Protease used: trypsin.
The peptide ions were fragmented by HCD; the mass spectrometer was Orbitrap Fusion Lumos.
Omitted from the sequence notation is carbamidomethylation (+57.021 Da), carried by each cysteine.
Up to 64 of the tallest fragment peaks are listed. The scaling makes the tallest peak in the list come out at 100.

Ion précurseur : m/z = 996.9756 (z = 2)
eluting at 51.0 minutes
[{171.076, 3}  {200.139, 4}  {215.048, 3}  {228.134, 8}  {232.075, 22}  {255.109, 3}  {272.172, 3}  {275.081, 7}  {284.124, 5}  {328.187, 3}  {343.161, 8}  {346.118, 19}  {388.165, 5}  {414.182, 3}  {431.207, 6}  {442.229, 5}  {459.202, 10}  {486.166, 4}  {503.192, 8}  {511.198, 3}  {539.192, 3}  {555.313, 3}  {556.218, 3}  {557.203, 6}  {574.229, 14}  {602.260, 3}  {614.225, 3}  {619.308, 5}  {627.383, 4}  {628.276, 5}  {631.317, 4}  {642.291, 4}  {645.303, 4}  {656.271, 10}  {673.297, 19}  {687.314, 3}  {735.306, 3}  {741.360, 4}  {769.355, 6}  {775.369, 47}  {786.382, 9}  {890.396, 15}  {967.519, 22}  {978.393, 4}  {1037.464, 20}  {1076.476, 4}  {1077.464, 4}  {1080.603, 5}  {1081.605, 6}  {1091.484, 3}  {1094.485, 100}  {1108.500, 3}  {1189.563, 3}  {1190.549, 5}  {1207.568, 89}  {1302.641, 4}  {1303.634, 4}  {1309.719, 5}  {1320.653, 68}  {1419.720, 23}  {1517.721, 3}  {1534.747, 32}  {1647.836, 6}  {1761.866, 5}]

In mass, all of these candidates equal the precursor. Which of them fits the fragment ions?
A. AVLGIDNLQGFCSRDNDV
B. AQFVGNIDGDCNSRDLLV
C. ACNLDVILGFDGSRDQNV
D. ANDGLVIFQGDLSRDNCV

Final answer: C, ACNLDVILGFDGSRDQNV. Matches among the b and y ions: 0 for A, 0 for B, 17 for C and 0 for D.

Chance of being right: 0.99
Assignments:
631.32: y5
775.37: y7
890.40: y8
1037.46: y9
1094.49: y10
1207.57: y11
1320.65: y12
1419.72: y13
1534.75: y14
1647.84: y15
1761.87: y16
232.08: b2
346.12: b3
459.20: b4
574.23: b5
673.30: b6
786.38: b7
343.16: y3-NH3
1076.48: y10-H2O
1077.46: y10-NH3
1189.56: y11-H2O
1190.55: y11-NH3
1302.64: y12-H2O
1303.63: y12-NH3
1517.72: y14-NH3
556.22: b5-H2O
557.20: b5-NH3
656.27: b6-NH3
769.36: b7-NH3
431.21: a4
645.30: a6
200.14: int. NL-CO
228.13: int. NL
275.08: int. CN
328.19: int. LDV
388.17: int. CNL
442.23: int. NLDV
503.19: int. CNLD